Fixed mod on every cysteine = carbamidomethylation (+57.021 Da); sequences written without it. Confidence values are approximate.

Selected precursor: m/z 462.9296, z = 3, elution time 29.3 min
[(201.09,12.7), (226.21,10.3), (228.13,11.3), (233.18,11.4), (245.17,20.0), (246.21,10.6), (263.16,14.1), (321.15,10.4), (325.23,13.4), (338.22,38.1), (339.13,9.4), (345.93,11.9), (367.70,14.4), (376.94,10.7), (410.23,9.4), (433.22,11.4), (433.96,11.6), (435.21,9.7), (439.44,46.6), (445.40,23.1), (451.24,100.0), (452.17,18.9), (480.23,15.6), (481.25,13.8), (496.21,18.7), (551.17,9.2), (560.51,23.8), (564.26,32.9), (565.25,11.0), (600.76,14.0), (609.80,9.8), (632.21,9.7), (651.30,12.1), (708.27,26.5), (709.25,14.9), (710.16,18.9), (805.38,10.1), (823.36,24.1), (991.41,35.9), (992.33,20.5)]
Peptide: APVKPADGSILYR (confident, 99%)
Theoretical neutral mass: 1385.7667 Da
Share of listed intensity explained: 62%
Cleavages seen: 8 of 12
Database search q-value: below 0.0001
Measured neutral mass: 1385.767 Da
Residues the ladder does not order: P5-D7, S9-I10, Y12-R13
Fragment ions: y3++ (226.21); y2 (338.22); y3-H2O (433.22); y12+++ (439.44); y3 (451.24); y3 isotope (452.17); y9++ (496.21); y10++ (560.51); y4 or b6 (564.26); y11-H2O++ (600.76); y11++ (609.80); y5 (651.30); y6 (708.27); y6 isotope (709.25); b9-H2O or y7-H2O (805.38); y7 or b9 (823.36); y9 (991.41); y9 isotope (992.33)

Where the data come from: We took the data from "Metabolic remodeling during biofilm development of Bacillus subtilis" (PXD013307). Sample: Bacillus subtilis subsp. subtilis NCIB 3610 = ATCC 6051 = DSM 10. The sample: strain: NCIB 3610; material: pellicle biofilm cells; time: 32 h. Proteins were cut into peptides with trypsin. Note that fragmentation was by HCD. Low-resolution MS/MS; allow 0.5 m/z on fragment masses.